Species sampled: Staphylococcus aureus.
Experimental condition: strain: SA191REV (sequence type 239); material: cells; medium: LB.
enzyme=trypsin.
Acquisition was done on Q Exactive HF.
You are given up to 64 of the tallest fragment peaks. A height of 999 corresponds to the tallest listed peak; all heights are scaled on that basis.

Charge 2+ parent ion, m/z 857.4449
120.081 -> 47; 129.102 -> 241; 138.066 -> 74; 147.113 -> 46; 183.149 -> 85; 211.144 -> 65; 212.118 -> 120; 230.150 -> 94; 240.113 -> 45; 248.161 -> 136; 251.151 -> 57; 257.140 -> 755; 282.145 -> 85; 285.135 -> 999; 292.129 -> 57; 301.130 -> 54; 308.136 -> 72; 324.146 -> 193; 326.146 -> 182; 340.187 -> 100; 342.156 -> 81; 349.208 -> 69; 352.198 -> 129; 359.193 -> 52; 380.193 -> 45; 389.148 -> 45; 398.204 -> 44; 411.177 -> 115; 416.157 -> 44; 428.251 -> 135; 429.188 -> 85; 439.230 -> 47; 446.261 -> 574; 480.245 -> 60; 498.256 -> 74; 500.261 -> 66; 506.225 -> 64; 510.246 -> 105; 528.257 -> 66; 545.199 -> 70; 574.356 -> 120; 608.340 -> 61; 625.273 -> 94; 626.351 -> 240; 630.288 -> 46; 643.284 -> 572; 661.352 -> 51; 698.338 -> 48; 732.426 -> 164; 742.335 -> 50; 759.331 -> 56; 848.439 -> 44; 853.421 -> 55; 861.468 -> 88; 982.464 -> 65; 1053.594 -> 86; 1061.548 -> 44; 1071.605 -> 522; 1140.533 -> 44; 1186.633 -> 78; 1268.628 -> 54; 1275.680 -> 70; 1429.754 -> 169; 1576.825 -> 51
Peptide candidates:
* HFGSVDPIEGTKPTTK (near certain)
Precursor error: +1.1 ppm | Share of listed intensity explained: 79% | Cleavages seen: 13 of 15 | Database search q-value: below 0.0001 | Neutral mass: 1712.875 Da | Residues the ladder does not order: P7-I8, G10-T11
Ion assignments: y1 147.11 | y2 248.16 | y3 349.21 | y4 446.26 | y5 574.36 | y7 732.43 | y8 861.47 | y10 1071.61 | y11 1186.63 | y14 1429.75 | y15 1576.83 | b2 285.14 | b3 342.16 | b4 429.19 | b5 528.26 | b6 643.28 | b8 853.42 | b9 982.46 | b11 1140.53 | b12 1268.63 | y1-H2O 129.10 | y2-H2O 230.15 | y4-H2O 428.25 | y10-H2O 1053.59 | b3-H2O 324.15 | b4-H2O 411.18 | b5-H2O 510.25 | b6-H2O 625.27 | a2 257.14 | a5 500.26 | precursor-H2O++ 848.44 | int PI-CO 183.15 | int PI 211.14 | int FGS 292.13 | int PIE 340.19 | int PIEGT 498.26 | int PIEGTK 626.35 | Imm-F 120.08
Another precursor seems to contribute: TSHITIVVSDGKEEAK (2+, m/z 857.45): b3 326.15 | b4 439.23 | y6 661.35 | y10 1061.55 | y12 1275.68